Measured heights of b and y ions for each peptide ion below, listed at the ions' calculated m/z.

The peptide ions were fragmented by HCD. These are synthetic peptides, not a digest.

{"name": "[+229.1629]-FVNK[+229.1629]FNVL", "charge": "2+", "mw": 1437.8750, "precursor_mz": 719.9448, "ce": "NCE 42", "msms": [[231.17, 0.26, "y2"], [377.24, 1.00, "b1"], [474.31, 0.26, "b4++"], [476.31, 0.44, "b2"], [547.84, 0.21, "b5++"], [590.35, 0.30, "b3"], [604.86, 0.60, "b6++"], [654.40, 0.04, "b7++"], [849.54, 0.06, "y5"], [947.61, 0.03, "b4"], [963.58, 0.10, "y6"], [1062.65, 0.06, "y7"]]}

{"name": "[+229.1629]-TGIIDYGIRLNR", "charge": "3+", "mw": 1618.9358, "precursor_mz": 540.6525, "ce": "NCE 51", "msms": [[175.12, 0.52, "y1"], [279.68, 0.02, "y4++"], [289.16, 0.11, "y2"], [331.22, 0.25, "b1"], [336.22, 0.02, "y5++"], [364.73, 0.03, "y6++"], [388.24, 1.00, "b2"], [402.25, 0.23, "y3"], [446.26, 0.18, "y7++"], [501.32, 0.63, "b3"], [558.35, 0.03, "y4"], [614.41, 0.09, "b4"], [666.40, 0.01, "b10++"], [728.45, 0.02, "y6"], [729.43, 0.27, "b5"], [891.52, 0.01, "y7"], [892.50, 0.02, "b6"], [949.52, 0.03, "b7"]]}

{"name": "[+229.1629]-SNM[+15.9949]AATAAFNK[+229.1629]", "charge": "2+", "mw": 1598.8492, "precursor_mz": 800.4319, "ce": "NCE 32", "msms": [[317.20, 0.54, "b1"], [376.28, 0.94, "y1"], [431.25, 0.50, "b2"], [490.32, 0.76, "y2"], [578.28, 0.20, "b3"], [585.31, 0.49, "y9++"], [637.39, 0.75, "y3"], [642.33, 0.23, "y10++"], [649.32, 0.30, "b4"], [708.42, 0.88, "y4"], [720.35, 0.36, "b5"], [779.46, 1.00, "y5"], [821.40, 0.25, "b6"], [880.51, 0.91, "y6"], [892.44, 0.31, "b7"], [951.55, 0.83, "y7"], [963.48, 0.33, "b8"], [1022.58, 0.66, "y8"], [1110.55, 0.17, "b9"], [1224.59, 0.21, "b10"], [1283.66, 0.17, "y10"]]}

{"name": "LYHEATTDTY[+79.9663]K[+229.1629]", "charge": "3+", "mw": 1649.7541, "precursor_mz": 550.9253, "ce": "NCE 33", "msms": [[310.16, 0.03, "y2++"], [360.68, 0.69, "y3++"], [376.28, 1.00, "y1"], [414.21, 0.20, "b3"], [418.19, 0.13, "y4++"], [468.72, 0.03, "y5++"], [543.26, 0.16, "b4"], [614.29, 0.18, "b5"], [619.31, 0.79, "y2"], [715.34, 0.16, "b6"], [720.35, 0.24, "y3"], [816.39, 0.05, "b7"], [835.38, 0.08, "y4"], [931.42, 0.14, "b8"]]}

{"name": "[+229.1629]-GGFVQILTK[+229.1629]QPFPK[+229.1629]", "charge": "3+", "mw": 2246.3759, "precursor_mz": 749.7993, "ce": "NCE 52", "msms": [[287.19, 0.18, "b1"], [344.21, 0.46, "b2"], [376.28, 0.37, "y1"], [473.33, 1.00, "y2"], [491.28, 0.99, "b3"], [590.35, 0.56, "b4"], [620.40, 0.06, "y3"], [717.45, 0.08, "y4"], [718.41, 0.71, "b5"], [765.97, 0.01, "b10++"], [831.49, 0.17, "b6"], [944.58, 0.06, "b7"], [1045.62, 0.02, "b8"]]}

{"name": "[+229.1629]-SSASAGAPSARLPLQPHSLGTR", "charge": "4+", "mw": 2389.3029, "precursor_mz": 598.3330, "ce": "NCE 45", "msms": [[175.12, 0.57, "y1"], [276.17, 0.05, "y2"], [317.20, 0.14, "b1"], [333.19, 0.13, "y3"], [335.69, 0.17, "y6++"], [404.23, 0.26, "b2"], [446.27, 0.22, "y4"], [475.27, 0.40, "b3"], [504.78, 0.03, "y9++"], [533.30, 0.88, "y5"], [562.30, 0.69, "b4"], [586.81, 0.41, "b11++"], [633.34, 0.35, "b5"], [643.36, 0.21, "b12++"], [670.36, 0.35, "y6"], [690.36, 1.00, "b6"], [691.88, 0.10, "b13++"], [723.42, 0.07, "y13++"], [748.43, 0.21, "b14++"], [761.40, 0.40, "b7"], [766.94, 0.05, "y14++"], [767.42, 0.66, "y7"], [812.45, 0.20, "b15++"], [815.46, 0.15, "y15++"], [879.49, 0.10, "y17++"], [895.47, 0.06, "y8"], [945.48, 0.04, "b9"], [958.53, 0.04, "y19++"], [1008.56, 0.04, "y9"], [1105.61, 0.21, "y10"], [1218.70, 0.05, "y11"]]}

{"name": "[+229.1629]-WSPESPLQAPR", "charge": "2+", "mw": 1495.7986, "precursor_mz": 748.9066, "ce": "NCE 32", "msms": [[175.12, 0.13, "y1"], [272.17, 0.22, "y2"], [343.21, 0.13, "y3"], [416.25, 0.86, "b1"], [471.27, 0.06, "y4"], [497.77, 0.02, "y9++"], [503.28, 0.82, "b2"], [541.29, 0.03, "y10++"], [584.35, 0.01, "y5"], [681.40, 0.20, "y6"], [729.38, 0.35, "b4"], [768.44, 0.54, "y7"], [816.41, 0.45, "b5"], [897.48, 0.08, "y8"], [913.46, 0.01, "b6"], [994.53, 1.00, "y9"], [1026.55, 0.20, "b7"], [1081.56, 0.97, "y10"], [1154.60, 0.21, "b8"], [1225.64, 0.19, "b9"]]}

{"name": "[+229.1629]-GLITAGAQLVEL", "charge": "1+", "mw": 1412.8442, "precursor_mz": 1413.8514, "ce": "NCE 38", "msms": [[287.19, 0.35, "b1"], [400.28, 1.00, "b2"], [513.36, 0.72, "b3"], [614.41, 0.59, "b4"], [685.44, 0.34, "b5"], [742.47, 0.53, "b6"], [813.50, 0.36, "b7"], [941.56, 0.43, "b8"], [1054.65, 0.13, "b9"], [1153.71, 0.04, "b10"], [1282.76, 0.01, "b11"]]}

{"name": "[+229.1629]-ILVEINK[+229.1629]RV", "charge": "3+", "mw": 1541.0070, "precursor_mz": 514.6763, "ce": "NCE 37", "msms": [[118.09, 0.02, "y1"], [274.19, 0.03, "y2"], [316.23, 0.05, "y3++"], [343.25, 0.35, "b1"], [373.25, 0.02, "y4++"], [429.79, 0.81, "y5++"], [456.34, 0.55, "b2"], [494.31, 0.08, "y6++"], [543.85, 0.15, "y7++"], [555.41, 0.49, "b3"], [600.39, 0.55, "y8++"], [634.92, 0.20, "b7++"], [684.45, 1.00, "b4"], [745.49, 0.03, "y4"], [797.53, 0.06, "b5"], [858.57, 0.03, "y5"], [987.61, 0.07, "y6"], [1086.68, 0.04, "y7"], [1199.77, 0.03, "y8"]]}